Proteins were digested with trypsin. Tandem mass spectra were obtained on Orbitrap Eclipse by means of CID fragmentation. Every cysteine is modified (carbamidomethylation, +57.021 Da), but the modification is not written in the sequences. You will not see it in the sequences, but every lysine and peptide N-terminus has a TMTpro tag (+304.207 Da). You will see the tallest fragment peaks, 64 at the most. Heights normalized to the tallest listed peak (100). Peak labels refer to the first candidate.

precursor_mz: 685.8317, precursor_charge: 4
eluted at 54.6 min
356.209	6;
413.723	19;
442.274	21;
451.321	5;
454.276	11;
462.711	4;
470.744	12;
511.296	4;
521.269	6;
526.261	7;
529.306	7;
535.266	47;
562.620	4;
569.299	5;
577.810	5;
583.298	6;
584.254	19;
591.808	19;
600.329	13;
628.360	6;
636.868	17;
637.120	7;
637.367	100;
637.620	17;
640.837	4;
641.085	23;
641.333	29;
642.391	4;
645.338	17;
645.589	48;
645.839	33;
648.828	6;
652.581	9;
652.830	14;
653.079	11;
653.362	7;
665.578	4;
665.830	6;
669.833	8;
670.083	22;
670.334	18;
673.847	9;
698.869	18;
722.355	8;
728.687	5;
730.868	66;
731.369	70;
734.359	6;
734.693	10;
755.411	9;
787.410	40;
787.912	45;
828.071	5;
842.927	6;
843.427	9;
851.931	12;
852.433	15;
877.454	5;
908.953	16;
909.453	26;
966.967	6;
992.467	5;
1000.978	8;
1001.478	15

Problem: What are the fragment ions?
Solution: 451.321 [y1] | 454.276 [y4^2] | 600.329 [y6^2] | 673.847 [y7^2] | 730.868 [y8^2] | 787.410 [y9^2] | 851.931 [y10^2] | 908.953 [y11^2] | 442.274 [b1] | 529.306 [b2] | 642.391 [b3] | 462.711 [b5^2] | 584.254 [b7^2] | 698.869 [y8-CH4SO^2] | 755.411 [y9-CH4SO^2] | 842.927 [y10-H2O^2] | 1000.978 [y13-H3PO4^2] | 511.296 [b2-H2O] | 356.209 [b4-H3PO4^2] | 413.723 [b5-H3PO4^2] | 470.744 [b6-H3PO4^2] | 535.266 [b7-H3PO4^2] | 591.808 [b8-H3PO4^2] | 648.828 [b9-H3PO4^2] | 669.833 [p-CH4SO^4] | 670.083 [p-CH4SO^4 13C] | 670.334 [p-CH4SO^4 13C2] | 731.369 [y8^2 13C] | 787.912 [y9^2 13C] | 843.427 [y10-H2O^2 13C] | 852.433 [y10^2 13C] | 909.453 [y11^2 13C] | 1001.478 [y13-H3PO4^2 13C]

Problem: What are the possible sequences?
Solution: HSLS(ph)DNEINM(ox)YEYHRK
Chance of being right: 95%
Not ruled out: -